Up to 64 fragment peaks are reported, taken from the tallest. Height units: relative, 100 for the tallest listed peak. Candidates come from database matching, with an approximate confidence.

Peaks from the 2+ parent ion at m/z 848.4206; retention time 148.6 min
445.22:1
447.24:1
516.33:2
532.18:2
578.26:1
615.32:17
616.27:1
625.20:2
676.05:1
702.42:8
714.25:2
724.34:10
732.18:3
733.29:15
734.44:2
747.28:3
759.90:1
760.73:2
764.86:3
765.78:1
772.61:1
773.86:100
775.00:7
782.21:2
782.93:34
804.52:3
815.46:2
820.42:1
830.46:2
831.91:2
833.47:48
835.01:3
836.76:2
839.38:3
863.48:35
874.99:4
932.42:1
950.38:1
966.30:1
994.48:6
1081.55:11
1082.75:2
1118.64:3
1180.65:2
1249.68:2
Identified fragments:
ion	m/z
y4+	447.24
y8+	863.48
y9+ +M	994.48
y10+ +S	1081.55
b4+	516.33
b5+ +V	615.32
b6+ +S	702.42
b7+ +M	833.47
b10+ +PGM	1118.64
b11+ +M	1249.68
b7-H2O+	815.46
prec-H2O++	839.38
b5+ 13C	616.27
Shortlist:
* (tmt)-SGAAVSMPGMMDTVL (0.99)
Formula: C68[13C]4H123N16[15N]O23S3
Backbone bonds with an ion: 6 of 14
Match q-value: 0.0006
Measured neutral mass: 1694.827 Da
Order not shown by the fragments: S1-A4, P8-M10, D12-L15

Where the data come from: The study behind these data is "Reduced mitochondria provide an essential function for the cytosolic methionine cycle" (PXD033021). The sample was prepared from Paratrimastix pyriformis. Sample details: material: cells; tmt channels: differential centrifugation subcellular fractions (LOPIT). The sample was digested using trypsin. Instrument = Orbitrap Fusion; fragmentation = CID. Fragments were measured at unit resolution, so match them within 0.5 m/z.